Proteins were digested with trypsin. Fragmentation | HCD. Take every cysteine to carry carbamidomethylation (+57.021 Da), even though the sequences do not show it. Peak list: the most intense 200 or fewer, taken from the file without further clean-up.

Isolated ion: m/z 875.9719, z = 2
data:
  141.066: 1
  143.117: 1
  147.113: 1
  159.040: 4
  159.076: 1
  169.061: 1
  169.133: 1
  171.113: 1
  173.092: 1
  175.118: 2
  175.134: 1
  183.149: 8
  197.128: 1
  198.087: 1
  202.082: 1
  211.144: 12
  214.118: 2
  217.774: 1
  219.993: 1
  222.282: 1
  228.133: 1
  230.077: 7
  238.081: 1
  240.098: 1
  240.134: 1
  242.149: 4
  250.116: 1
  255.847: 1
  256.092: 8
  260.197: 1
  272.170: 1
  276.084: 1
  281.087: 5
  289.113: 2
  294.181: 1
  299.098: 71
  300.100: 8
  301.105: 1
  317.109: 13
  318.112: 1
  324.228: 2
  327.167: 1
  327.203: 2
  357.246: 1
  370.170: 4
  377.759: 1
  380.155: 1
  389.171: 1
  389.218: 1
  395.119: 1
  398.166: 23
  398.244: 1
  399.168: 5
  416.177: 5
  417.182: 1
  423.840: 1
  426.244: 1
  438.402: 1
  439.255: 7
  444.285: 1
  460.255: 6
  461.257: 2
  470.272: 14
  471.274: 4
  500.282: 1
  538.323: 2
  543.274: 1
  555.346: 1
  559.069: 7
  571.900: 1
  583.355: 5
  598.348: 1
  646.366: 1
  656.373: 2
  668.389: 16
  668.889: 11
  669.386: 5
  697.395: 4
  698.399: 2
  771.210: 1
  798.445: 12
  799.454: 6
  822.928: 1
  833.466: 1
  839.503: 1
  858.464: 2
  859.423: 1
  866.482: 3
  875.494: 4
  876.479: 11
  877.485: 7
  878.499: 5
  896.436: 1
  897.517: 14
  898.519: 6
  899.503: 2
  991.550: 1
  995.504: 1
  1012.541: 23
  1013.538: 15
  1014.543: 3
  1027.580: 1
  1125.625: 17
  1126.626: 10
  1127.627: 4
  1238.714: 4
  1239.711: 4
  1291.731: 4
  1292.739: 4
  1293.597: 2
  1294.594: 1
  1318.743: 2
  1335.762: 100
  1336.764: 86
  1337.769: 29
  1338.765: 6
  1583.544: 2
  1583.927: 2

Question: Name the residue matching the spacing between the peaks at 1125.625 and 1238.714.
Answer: Spacing 113.089 -> leucine or isoleucine (L/I), residue mass 113.084.

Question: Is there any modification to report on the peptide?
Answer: Yes, it carries carbamylation on the N-terminus.

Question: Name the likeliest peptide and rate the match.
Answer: [Carbamyl]-DASVPLIDVTNLPTPR (99%)

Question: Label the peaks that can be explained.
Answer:
m/z 141.066: int. AS-H2O
m/z 159.040: b1
m/z 159.076: int. AS
m/z 169.133: int. VP-CO
m/z 175.118: y1
m/z 183.149: int. PL-CO
m/z 197.128: int. VP
m/z 202.082: a2
m/z 211.144: int. PL
m/z 228.133: int. NL
m/z 230.077: b2
m/z 272.170: y2
m/z 289.113: a3
m/z 299.098: b3-H2O
m/z 300.100: b3-H2O iso1
m/z 301.105: b3-H2O iso2
m/z 317.109: b3
m/z 318.112: b3 iso1
m/z 324.228: int. PLI
m/z 398.166: b4-H2O
m/z 399.168: b4-H2O iso1
m/z 416.177: b4
m/z 417.182: b4 iso1
m/z 439.255: int. PLID
m/z 470.272: y4
m/z 471.274: y4 iso1
m/z 538.323: int. PLIDV
m/z 583.355: y5
m/z 668.389: y12++
m/z 668.889: y12++ iso1
m/z 669.386: y12++ iso2
m/z 697.395: y6
m/z 698.399: y6 iso1
m/z 798.445: y7
m/z 799.454: y7 iso1
m/z 897.517: y8
m/z 898.519: y8 iso1
m/z 1012.541: y9
m/z 1013.538: y9 iso1
m/z 1014.543: y9 iso2
m/z 1125.625: y10
m/z 1126.626: y10 iso1
m/z 1127.627: y10 iso2
m/z 1238.714: y11
m/z 1239.711: y11 iso1
m/z 1318.743: y12-NH3
m/z 1335.762: y12
m/z 1336.764: y12 iso1
m/z 1337.769: y12 iso2
m/z 1338.765: y12 iso3

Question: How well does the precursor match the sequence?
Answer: The calculated m/z is 875.9703, so the error is +1.8 ppm.